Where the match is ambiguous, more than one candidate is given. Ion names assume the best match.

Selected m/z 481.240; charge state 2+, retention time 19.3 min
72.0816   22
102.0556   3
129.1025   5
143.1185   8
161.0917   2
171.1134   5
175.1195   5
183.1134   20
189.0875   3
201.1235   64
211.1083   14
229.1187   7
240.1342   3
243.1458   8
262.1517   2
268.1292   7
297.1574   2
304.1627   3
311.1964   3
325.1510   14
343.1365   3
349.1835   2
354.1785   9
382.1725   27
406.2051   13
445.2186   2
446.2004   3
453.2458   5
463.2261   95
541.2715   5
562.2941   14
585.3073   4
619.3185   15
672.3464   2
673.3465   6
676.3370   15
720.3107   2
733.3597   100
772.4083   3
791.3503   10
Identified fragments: 175.12 y1+ +R | 262.15 y2+ +S | 349.18 y3+ +S | 406.21 y4+ +G | 463.23 y5+ +G | 562.29 y6+ +V | 619.32 y7+ +G | 676.34 y8+ +G | 733.36 y9+ +G | 229.12 b2+ +EV | 445.22 y5-H2O+ | 446.20 y5-NH3+ | 211.11 b2-H2O+ | 268.13 b3-H2O+ | 325.15 b4-H2O+ | 382.17 b5-H2O+ | 102.06 a1+ | 201.12 a2+ | 72.08 imm V
Call: EVGGGVGGSSR
P(correct): 99%
Mods: none
Elemental formula: C37H64N14O16
Theoretical neutral mass: 960.4625 Da
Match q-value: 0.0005
From protein: Ankyrin repeat domain-containing protein 17 (ANKRD17, O75179)
Protein's organism: Homo sapiens
Observed mass: 960.465 Da

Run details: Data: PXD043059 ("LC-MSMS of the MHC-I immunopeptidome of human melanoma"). The sample was sourced from Homo sapiens. Sample details: extract: MHC class I immunoprecipitated peptides. There was no protease digestion in this experiment. The spectra were recorded on orbitrap.